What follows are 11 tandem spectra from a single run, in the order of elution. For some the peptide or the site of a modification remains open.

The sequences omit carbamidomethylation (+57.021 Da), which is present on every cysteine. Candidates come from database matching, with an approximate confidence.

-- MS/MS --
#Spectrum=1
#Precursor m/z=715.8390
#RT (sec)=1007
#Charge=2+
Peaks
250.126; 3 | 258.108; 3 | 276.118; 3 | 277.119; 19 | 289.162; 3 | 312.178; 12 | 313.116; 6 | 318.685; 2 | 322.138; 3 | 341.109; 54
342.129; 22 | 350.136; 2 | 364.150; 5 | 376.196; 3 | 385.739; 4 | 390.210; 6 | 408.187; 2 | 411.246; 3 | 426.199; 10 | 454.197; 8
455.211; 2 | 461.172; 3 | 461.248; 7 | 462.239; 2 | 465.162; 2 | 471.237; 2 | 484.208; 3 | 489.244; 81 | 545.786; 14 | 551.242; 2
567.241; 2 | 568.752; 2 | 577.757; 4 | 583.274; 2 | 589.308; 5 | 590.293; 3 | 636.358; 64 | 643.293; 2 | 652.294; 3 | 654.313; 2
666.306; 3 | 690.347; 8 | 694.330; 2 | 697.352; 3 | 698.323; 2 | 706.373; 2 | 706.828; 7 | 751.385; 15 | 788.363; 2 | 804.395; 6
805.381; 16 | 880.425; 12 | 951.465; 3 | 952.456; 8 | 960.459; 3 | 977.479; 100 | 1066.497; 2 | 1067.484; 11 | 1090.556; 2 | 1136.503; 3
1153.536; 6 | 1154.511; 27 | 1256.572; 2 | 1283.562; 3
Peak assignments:
312.178 → y2+ +HR
411.246 → y3+ +V
636.358 → y5+ +PQ
751.385 → y6+ +D
376.196 → y6++
880.425 → y7+ +E
977.479 → y8+ +P
489.244 → y8++
1090.556 → y9+ +L
545.786 → y9++
341.109 → b4+
454.197 → b5+ +L
551.242 → b6+ +P
960.459 → y8-NH3+
313.116 → a4+
426.199 → a5+
706.828 → precursor-H2O++
342.129 → int PED
455.211 → int DLPE
567.241 → int PEDPQ
666.306 → int PEDPQV
Top hit: AN(-nh3)GDLPEDPQVHR
Certainty: medium, 70%
Next best: anything else (very low, 30%)

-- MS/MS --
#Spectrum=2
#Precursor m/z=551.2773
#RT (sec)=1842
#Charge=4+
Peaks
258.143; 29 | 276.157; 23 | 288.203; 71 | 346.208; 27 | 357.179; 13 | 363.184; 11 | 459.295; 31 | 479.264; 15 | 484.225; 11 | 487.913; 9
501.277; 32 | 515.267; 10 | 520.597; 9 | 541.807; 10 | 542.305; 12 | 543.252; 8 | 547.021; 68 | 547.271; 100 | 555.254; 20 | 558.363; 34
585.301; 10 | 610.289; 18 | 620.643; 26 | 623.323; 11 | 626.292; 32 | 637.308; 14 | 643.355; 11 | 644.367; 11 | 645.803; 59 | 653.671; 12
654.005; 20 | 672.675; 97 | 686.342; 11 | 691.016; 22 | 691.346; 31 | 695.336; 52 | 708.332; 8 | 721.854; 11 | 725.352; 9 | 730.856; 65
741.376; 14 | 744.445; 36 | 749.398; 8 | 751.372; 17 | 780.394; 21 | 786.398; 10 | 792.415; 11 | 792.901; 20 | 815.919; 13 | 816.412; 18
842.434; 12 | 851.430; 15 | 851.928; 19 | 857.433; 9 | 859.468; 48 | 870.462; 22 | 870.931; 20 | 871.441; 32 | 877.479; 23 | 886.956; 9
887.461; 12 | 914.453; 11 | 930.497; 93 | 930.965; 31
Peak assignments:
276.157 → y2+ +EK
610.289 → y13++
645.803 → y14++ +A
695.336 → y15++ +V
730.856 → y16++ +A
780.394 → y17++ +V
815.919 → y18++ +A
851.430 → y19++ +A
886.956 → y20++ +A
258.143 → y2-H2O+
686.342 → y15-H2O++
721.854 → y16-H2O++
842.434 → y19-H2O++
547.021 → precursor-NH3++++
547.271 → precursor-NH3++++ isotope
851.928 → y19++ isotope
887.461 → y20++ isotope
Top hit: WGVSAAAVAVAAGPAAAAAPVEEK with a calcium ion in place of two protons (+37.947 Da); the site is not settled
Certainty: low, 40%
Next best: anything else (low, 60%)

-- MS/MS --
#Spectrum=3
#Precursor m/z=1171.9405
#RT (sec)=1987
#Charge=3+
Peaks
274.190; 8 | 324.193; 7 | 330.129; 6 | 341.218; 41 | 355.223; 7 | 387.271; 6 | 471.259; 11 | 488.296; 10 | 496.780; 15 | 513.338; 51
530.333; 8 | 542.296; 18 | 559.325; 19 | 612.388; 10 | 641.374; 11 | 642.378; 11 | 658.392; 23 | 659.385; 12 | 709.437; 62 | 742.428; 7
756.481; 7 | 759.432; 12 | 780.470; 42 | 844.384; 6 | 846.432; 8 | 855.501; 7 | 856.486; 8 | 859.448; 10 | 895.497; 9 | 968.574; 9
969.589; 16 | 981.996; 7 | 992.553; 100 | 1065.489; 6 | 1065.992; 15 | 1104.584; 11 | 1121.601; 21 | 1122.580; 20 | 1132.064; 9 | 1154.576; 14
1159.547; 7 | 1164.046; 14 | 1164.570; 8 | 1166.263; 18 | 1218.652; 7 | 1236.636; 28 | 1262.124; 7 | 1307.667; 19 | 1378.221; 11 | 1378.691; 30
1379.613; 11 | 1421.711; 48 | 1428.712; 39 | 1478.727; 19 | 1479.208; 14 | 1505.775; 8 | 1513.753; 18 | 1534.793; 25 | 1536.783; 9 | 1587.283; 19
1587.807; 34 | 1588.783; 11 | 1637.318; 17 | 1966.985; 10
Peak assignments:
274.190 → y2+ +VR
387.271 → y3+ +I
612.388 → y5+ +PQ
709.437 → y6+ +P
355.223 → y6++
780.470 → y7+ +A
895.497 → y8+ +D
992.553 → y9+ +P
496.780 → y9++
1121.601 → y10+ +E
1236.636 → y11+ +D
1307.667 → y12+ +A
1421.711 → y13+ +N
1534.793 → y14+ +L
1966.985 → y18+
1428.712 → y27++
1513.753 → y29++ +AV
1587.283 → y30++ +F
341.218 → b3+ +QLV
488.296 → b4+ +F
559.325 → b5+ +A
658.392 → b6+ +V
759.432 → b7+ +T
859.448 → b17++
1104.584 → y10-NH3+
324.193 → b3-NH3+
471.259 → b4-NH3+
542.296 → b5-NH3+
641.374 → b6-NH3+
742.428 → b7-NH3+
981.996 → b19-NH3++
1166.263 → precursor-NH3+++
Top hit: QLVFAVTGTNDASKN(deam)GIYVLNADEPDAPPQIVR
Certainty: medium, 75%
Next best: QLVFAVTGTN(deam)DASKNGIYVLNADEPDAPPQIVR (very low, 10%); anything else (very low, 15%)
From protein: MYXO-CTERM domain-containing protein (MXAN_5453, Q1D177)
Protein's organism: Myxococcus xanthus

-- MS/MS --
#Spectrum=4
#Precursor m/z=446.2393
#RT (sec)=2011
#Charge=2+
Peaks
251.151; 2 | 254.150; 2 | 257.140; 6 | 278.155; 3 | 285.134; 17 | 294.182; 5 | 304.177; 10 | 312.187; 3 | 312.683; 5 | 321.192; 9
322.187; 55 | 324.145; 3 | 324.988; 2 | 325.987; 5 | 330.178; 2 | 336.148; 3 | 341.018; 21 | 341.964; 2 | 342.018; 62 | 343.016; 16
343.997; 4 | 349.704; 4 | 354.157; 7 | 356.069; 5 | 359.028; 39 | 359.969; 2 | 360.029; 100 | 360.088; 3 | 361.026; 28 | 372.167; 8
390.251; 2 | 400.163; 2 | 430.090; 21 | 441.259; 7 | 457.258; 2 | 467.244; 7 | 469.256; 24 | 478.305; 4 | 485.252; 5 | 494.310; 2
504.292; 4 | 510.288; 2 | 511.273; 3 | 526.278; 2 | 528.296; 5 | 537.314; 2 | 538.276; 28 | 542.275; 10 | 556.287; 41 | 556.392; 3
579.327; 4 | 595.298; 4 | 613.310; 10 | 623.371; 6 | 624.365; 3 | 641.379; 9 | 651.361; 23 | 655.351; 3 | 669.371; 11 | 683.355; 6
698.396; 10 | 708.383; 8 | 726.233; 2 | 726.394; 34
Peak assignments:
322.187 → b3+ +AIH
469.256 → b4+ +F
556.287 → b5+ +S
669.371 → b6+ +L
726.394 → b7+ +G
304.177 → b3-H2O+
538.276 → b5-H2O+
651.361 → b6-H2O+
708.383 → b7-H2O+
441.259 → a4+
528.296 → a5+
641.379 → a6+
698.396 → a7+
354.157 → int HFS-H2O
372.167 → int HFS
485.252 → int IHFS
Top hit: AIHFSLGF
Certainty: fairly high, 95%
Formula: C44H62N10O10
Bond coverage: 5 of 7
From protein: Large ribosomal subunit protein uL6 (rplF, Q1D760)
Protein's organism: Myxococcus xanthus

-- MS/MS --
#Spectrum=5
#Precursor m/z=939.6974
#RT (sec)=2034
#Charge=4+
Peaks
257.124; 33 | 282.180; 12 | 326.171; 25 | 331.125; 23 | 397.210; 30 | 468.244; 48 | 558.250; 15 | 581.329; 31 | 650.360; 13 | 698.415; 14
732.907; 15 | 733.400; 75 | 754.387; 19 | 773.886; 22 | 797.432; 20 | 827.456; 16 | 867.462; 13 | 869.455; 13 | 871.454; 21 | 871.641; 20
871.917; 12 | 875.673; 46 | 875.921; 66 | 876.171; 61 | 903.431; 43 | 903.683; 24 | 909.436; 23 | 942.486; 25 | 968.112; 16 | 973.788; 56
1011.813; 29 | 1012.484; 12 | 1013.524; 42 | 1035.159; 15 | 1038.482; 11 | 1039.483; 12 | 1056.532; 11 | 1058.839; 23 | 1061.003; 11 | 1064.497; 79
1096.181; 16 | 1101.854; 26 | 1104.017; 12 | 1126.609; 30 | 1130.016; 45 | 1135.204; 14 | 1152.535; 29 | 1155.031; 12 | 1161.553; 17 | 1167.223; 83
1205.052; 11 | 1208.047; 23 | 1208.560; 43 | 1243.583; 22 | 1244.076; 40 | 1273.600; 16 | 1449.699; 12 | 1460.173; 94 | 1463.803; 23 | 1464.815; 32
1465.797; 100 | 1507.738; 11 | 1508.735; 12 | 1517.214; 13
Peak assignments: none made
Top hit: none found

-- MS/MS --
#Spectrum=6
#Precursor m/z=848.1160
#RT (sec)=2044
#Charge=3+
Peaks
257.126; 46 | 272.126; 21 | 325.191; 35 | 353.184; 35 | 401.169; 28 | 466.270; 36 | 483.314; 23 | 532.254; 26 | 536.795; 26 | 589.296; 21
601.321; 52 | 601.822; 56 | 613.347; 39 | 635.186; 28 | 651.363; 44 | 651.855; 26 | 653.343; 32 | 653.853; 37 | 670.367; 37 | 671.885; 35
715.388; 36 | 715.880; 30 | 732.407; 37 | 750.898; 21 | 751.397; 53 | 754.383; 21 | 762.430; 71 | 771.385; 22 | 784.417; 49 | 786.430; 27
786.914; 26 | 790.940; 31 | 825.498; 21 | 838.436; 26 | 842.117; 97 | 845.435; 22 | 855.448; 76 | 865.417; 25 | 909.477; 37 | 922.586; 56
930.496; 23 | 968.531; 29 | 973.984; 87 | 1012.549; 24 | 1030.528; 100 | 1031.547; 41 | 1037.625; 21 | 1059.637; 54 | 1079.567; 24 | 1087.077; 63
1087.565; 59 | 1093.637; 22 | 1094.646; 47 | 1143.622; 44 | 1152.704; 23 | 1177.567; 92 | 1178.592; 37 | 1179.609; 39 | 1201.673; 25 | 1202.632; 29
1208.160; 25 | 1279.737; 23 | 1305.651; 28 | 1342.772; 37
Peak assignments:
613.347 → y6+
670.367 → y7+ +G
784.417 → y8+ +N
855.448 → y9+ +A
968.531 → y10+ +L
930.496 → b9+
536.795 → b11++ +AA
601.321 → b12++ +E
750.898 → b15++ +VEA
1012.549 → b21++
653.343 → y7-NH3+
838.436 → y9-NH3+
601.822 → b12++ isotope
751.397 → b15++ isotope
Top hit: HLGVTPEPVAAEVEAALANGPGVQGR isolated at M+3
Certainty: fairly high, 90%
Formula: C110H179N33O36
Bond coverage: 10 of 25
From protein: 3-dehydroquinate synthase (MXAN_3521, Q1D6K8)
Protein's organism: Myxococcus xanthus

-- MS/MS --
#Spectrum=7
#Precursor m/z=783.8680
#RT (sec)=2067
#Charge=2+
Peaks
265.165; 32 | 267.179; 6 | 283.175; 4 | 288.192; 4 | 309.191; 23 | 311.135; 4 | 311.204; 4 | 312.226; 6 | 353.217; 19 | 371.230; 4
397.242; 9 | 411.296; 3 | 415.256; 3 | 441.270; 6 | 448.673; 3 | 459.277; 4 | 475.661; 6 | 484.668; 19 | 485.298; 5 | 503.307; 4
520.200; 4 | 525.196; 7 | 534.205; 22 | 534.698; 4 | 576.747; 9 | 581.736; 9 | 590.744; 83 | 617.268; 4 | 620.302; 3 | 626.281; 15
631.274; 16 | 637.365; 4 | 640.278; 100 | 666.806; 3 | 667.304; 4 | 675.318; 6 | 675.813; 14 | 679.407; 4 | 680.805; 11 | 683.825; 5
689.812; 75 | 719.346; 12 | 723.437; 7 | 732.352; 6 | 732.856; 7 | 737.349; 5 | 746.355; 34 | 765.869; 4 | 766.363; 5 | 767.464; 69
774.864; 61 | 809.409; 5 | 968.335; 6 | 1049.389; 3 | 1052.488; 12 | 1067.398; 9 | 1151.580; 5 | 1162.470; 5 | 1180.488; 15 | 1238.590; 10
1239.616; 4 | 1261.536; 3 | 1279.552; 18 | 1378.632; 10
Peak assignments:
288.192 → y3+ +VLG
809.409 → y8+
1052.488 → y10+ +NE
1151.580 → y11+ +V
1238.590 → y12+ +S
968.335 → b9+
1067.398 → b10+ +V
1180.488 → b11+ +L
1279.552 → b12+ +V
1378.632 → b13+ +V
311.135 → b3-H2O+
1049.389 → b10-H2O+
1162.470 → b11-H2O+
1261.536 → b12-H2O+
774.864 → precursor-H2O++
Top hit: EAQSVNEGDVLVVLG with a calcium ion in place of two protons (+37.947 Da); the site is not settled
Certainty: fairly high, 90%
From protein: Biotin/lipoic acid binding domain protein (MXAN_5594, Q1D0U0)
Protein's organism: Myxococcus xanthus

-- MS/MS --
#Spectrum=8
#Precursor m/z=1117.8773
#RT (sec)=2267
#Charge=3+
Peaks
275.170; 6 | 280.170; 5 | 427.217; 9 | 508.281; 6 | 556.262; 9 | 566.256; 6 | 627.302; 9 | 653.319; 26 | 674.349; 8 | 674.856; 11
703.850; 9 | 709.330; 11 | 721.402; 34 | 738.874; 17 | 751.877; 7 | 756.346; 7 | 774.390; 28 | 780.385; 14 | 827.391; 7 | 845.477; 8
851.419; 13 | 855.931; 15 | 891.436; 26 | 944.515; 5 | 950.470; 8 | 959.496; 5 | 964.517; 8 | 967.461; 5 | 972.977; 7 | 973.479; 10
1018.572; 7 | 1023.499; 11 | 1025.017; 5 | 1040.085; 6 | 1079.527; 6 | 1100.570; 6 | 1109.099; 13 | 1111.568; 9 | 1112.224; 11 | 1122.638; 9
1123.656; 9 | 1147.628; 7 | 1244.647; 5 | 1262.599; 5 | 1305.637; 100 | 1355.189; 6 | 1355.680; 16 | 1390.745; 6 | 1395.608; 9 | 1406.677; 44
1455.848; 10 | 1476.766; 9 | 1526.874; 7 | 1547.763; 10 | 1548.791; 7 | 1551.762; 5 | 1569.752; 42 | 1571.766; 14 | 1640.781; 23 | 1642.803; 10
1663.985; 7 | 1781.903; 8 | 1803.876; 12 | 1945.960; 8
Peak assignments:
566.256 → y4+
780.385 → y6+ +TL
851.419 → y7+ +A
964.517 → y8+ +L
1079.527 → y9+ +D
1305.637 → y11+ +PE
653.319 → y11++
1406.677 → y12+ +T
703.850 → y12++
1569.752 → y13+ +Y
1640.781 → y14+ +A
1803.876 → y15+ +Y
721.402 → b7+
1018.572 → b10+ +PSI
1147.628 → b11+ +E
674.349 → b13++ +EA
738.874 → b14++ +E
1547.763 → b15+ +A
774.390 → b15++
855.931 → b16++ +Y
1781.903 → b17+ +A
891.436 → b17++
972.977 → b18++ +Y
1023.499 → b19++ +T
1551.762 → y13-H2O+
427.217 → int PSIE
508.281 → int PEAPI
556.262 → int PSIEE
627.302 → int PSIEEA
674.856 → b13++ isotope
973.479 → b18++ isotope
Top hit: GRPEAPIPSIEEAEAYAYTPEDLATLEFDR isolated at M+1
Certainty: high, 99%
Formula: C149H224N36O52
Bond coverage: 15 of 29
From protein: Luciferase-like monooxygenase (MXAN_3632, Q1D6A4)
Protein's organism: Myxococcus xanthus

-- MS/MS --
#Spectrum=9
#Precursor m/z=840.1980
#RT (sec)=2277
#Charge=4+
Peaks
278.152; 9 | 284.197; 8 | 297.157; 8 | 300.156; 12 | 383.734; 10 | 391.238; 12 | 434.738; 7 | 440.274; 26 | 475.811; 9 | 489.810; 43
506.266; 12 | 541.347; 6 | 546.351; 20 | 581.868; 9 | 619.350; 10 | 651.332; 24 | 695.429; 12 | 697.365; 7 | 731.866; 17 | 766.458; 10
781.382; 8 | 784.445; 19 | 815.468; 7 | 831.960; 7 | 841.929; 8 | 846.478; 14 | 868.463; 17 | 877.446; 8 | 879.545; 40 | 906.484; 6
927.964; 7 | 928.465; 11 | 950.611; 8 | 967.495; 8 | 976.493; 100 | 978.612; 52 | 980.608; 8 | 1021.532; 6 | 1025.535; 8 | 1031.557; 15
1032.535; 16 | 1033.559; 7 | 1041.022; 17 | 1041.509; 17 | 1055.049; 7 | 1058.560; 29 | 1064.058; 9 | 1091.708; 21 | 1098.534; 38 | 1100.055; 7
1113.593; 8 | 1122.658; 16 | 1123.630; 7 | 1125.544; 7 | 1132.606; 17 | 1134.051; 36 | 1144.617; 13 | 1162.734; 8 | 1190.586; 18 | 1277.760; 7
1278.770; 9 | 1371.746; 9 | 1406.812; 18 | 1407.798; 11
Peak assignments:
278.152 → y2+ +MK
391.238 → y3+ +L
506.266 → y4+ +D
619.350 → y5+ +I
846.478 → y7+ +NI
1031.557 → y9+ +GQ
1132.606 → y10+ +T
841.929 → y15++
877.446 → y16++ +A
927.964 → y17++ +T
976.493 → y18++ +P
1041.022 → y19++ +E
1098.534 → y20++ +D
1134.051 → y21++ +A
1190.586 → y22++ +L
1025.535 → y28+++
1058.560 → y29+++ +V
284.197 → b3+ +ALV
541.347 → b5+ +TR
766.458 → b7+ +PQ
383.734 → b7++
879.545 → b8+ +L
440.274 → b8++
978.612 → b9+ +V
489.810 → b9++
546.351 → b10++ +L
1162.734 → b11+ +A
581.868 → b11++
1277.760 → b12+ +D
1406.812 → b13+ +E
1064.058 → b20++
1113.593 → b21++ +V
967.495 → y18-H2O++
1125.544 → y21-NH3++
1055.049 → b20-H2O++
950.611 → a9+
300.156 → int LAD
928.465 → y17++ isotope
1278.770 → b12+ isotope
Top hit: ALVTRPQLVLADEPTANLDSVTGQNIIDLMK with a sodium ion in place of a proton (+21.982 Da) (unlocalised)
Certainty: fairly high, 90%
From protein: ABC transporter, ATP-binding protein (MXAN_2430, Q1D9M3)
Protein's organism: Myxococcus xanthus

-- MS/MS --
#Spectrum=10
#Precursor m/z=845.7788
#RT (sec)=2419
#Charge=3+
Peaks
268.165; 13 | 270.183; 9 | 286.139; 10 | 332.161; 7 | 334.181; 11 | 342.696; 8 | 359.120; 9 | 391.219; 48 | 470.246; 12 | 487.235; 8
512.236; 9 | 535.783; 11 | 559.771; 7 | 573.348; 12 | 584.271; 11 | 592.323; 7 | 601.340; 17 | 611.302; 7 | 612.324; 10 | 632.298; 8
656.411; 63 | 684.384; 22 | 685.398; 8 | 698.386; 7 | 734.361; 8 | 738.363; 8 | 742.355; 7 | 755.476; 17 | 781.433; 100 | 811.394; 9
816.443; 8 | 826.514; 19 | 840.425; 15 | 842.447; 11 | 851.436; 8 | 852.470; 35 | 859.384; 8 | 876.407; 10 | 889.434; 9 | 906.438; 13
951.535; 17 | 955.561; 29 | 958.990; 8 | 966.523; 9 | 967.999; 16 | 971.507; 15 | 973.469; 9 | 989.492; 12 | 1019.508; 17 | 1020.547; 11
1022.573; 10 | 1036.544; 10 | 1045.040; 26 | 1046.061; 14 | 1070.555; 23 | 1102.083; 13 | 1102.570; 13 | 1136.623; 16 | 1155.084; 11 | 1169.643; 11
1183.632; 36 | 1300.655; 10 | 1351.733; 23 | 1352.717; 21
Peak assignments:
334.181 → y3+ +MAL
601.340 → y6+ +PGI
816.443 → y8+ +TN
573.348 → b5+
842.447 → b8+ +GPD
1070.555 → b10+ +ID
535.783 → b10++
1183.632 → b11+ +I
592.323 → b11++
1351.733 → b13+ +PA
967.999 → b19++
1045.040 → b21++ +PG
958.990 → b19-H2O++
268.165 → int IGP
470.246 → int PGIMA
584.271 → int PDVGTN
Top hit: LKSMIGPDIDIPAPDVGTNPGIMAL
Certainty: fairly high, 90%
Formula: C112H187N27O35S2
Bond coverage: 9 of 24
From protein: Glu/Leu/Phe/Val dehydrogenase family protein (MXAN_4327, Q1D4C2)
Protein's organism: Myxococcus xanthus

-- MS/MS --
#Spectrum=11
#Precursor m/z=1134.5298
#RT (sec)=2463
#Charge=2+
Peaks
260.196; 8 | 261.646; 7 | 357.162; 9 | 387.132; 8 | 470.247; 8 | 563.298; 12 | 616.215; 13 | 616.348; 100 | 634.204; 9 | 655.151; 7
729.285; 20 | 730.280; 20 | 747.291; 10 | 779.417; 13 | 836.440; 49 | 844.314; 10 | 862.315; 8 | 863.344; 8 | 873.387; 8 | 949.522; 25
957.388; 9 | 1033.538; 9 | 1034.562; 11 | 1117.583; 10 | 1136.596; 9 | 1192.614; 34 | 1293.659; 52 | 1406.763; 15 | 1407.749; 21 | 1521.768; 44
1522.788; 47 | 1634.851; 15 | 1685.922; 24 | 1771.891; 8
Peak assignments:
260.196 → y2+ +IK
616.348 → y5+ +PMQ
779.417 → y6+ +Y
836.440 → y7+ +G
949.522 → y8+ +L
1192.614 → y10+ +GW
1293.659 → y11+ +T
1406.763 → y12+ +I
1521.768 → y13+ +D
1634.851 → y14+ +I
634.204 → b5+
747.291 → b6+ +I
862.315 → b7+ +D
387.132 → b3-H2O+
729.285 → b6-H2O+
844.314 → b7-H2O+
957.388 → b8-H2O+
Top hit: EGW(diox)DNIDITGWLGYPMQIK
Certainty: fairly high, 85%
Next best: anything else (very low, 15%)
Formula: C103H150N24O32S
Bond coverage: 10 of 18
From protein: Myo-inositol-1-phosphate synthase (MXAN_0452, Q1DF51)
Protein's organism: Myxococcus xanthus

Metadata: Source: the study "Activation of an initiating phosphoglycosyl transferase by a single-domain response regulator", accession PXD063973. The sample was sourced from Myxococcus xanthus DK 1622. The sample: strain: DK1622 background; material: cells. Proteolysis: trypsin. Acquisition details: instrument Orbitrap Exploris 480, fragmentation HCD.